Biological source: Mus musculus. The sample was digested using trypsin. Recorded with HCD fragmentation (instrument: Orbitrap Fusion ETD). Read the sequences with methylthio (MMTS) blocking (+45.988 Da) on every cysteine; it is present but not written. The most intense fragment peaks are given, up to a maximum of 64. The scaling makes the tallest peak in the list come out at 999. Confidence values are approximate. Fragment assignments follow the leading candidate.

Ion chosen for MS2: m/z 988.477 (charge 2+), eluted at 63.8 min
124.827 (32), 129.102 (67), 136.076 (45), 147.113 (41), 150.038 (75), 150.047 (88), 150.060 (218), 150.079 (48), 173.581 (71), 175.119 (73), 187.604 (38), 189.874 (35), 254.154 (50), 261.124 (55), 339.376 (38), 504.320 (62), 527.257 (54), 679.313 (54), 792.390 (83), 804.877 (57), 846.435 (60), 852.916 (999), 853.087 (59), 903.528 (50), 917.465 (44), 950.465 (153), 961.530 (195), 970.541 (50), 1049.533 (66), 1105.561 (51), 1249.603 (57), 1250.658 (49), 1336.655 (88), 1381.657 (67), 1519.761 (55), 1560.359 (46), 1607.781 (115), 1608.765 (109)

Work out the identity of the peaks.
y16²⁺: 852.916
y8: 950.465
y15: 1607.781
y12: 1336.655
y6: 792.390
y1: 175.119
y9: 1049.533
y11: 1249.603
y5: 679.313
b3-H2O: 254.154

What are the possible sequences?
ASLPPSSSAEVSAIQCNIR - 0.99

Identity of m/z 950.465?
The annotation at m/z 950.465 is y8, which stands for the last 8 residues (SAIQCNIR), charge 1+.

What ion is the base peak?
At m/z 852.916 the ion is y16²⁺, which denotes the last 16 residues (PPSSSAEVSAIQCNIR), charge 2+.